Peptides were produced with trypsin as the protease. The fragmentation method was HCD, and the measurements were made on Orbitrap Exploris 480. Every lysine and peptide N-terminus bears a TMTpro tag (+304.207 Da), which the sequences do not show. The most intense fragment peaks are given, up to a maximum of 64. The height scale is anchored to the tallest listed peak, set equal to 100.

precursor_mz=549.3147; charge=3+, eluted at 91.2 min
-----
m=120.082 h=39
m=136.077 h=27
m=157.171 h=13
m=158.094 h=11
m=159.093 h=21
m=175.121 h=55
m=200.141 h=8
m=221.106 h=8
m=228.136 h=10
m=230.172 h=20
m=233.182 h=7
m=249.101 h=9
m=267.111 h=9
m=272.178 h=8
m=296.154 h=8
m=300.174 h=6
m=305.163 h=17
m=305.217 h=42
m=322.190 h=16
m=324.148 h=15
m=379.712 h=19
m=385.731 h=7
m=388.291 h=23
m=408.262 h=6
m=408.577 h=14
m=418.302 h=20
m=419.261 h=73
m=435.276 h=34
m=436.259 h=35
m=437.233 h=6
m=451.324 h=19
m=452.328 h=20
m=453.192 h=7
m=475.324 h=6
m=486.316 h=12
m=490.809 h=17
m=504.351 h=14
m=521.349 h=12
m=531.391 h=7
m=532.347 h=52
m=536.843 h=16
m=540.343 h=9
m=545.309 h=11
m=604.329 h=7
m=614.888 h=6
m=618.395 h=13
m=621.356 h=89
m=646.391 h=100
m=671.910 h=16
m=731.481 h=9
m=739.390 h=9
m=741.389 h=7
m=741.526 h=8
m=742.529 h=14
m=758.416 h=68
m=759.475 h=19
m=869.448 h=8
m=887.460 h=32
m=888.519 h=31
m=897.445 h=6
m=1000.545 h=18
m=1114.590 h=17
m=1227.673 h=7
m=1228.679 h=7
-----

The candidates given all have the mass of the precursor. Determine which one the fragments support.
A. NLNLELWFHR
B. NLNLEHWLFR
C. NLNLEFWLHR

B. How many b and y ions does each candidate match? 12 for A, 15 for B and 12 for C.

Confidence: 0.99
Assignments:
ion	m/z
y1 +R	175.12
y2 +F	322.19
y3 +L	435.28
y4 +W	621.36
y5 +H	758.42
y5++	379.71
y6 +E	887.46
y7 +L	1000.55
y8 +N	1114.59
y9 +L	1227.67
b1 +N	419.26
b2 +L	532.35
b3 +N	646.39
b4 +L	759.48
b5 +E	888.52
y1-NH3	158.09
y2-NH3	305.16
y4-NH3	604.33
y5-NH3	741.39
y6-H2O	869.45
a2	504.35
a3	618.40
a4	731.48
internal LN-CO	200.14
internal LN	228.14
internal EH-H2O	249.10
internal EH	267.11
internal WL-CO	272.18
internal HW-CO	296.15
internal WL	300.17
internal HW	324.15
internal HWL	437.23
internal EHW	453.19
immonium F	120.08
immonium W	159.09
intact tag	305.22
y9 M+1	1228.68